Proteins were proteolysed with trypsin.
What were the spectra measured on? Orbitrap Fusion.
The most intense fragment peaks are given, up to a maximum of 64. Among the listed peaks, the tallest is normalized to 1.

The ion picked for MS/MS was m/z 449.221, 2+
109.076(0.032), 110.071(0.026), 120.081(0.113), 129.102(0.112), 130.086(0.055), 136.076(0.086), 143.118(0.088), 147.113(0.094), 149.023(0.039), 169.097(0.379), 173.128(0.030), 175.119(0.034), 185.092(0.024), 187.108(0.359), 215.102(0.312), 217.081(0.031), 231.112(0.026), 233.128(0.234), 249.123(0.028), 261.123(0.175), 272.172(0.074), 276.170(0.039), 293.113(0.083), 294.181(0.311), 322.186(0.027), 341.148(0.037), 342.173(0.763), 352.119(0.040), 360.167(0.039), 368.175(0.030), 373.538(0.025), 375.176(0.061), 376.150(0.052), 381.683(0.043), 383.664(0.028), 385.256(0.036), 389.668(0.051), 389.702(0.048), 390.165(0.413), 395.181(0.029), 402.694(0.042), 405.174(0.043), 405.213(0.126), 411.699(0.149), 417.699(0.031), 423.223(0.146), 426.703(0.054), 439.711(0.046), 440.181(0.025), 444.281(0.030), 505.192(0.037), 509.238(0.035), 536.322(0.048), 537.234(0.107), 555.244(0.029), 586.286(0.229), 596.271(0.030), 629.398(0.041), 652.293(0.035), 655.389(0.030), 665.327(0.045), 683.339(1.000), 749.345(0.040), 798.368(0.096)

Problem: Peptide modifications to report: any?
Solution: The answer is no.

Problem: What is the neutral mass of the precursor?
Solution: Subtract 1.00728 from the m/z and multiply the result by 2: 896.427 Da.

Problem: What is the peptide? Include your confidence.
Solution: VDPYEFK 99%

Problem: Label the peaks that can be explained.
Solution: 147.113 = y1, 294.181 = y2, 423.223 = y3, 586.286 = y4, 683.339 = y5, 342.173 = y5²⁺, 798.368 = y6, 215.102 = b2, 129.102 = y1-H2O, 130.086 = y1-NH3, 276.170 = y2-H2O, 405.213 = y3-H2O, 665.327 = y5-H2O, 187.108 = a2, 233.128 = int(PY-CO), 261.123 = int(PY), 293.113 = int(YE), 376.150 = int(DPY), 390.165 = int(PYE), 440.181 = int(YEF), 505.192 = int(DPYE), 537.234 = int(PYEF), 120.081 = immonium F, 136.076 = immonium Y

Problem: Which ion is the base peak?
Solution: That peak, m/z 683.339, is y5: the last 5 residues (PYEFK), charge 1+.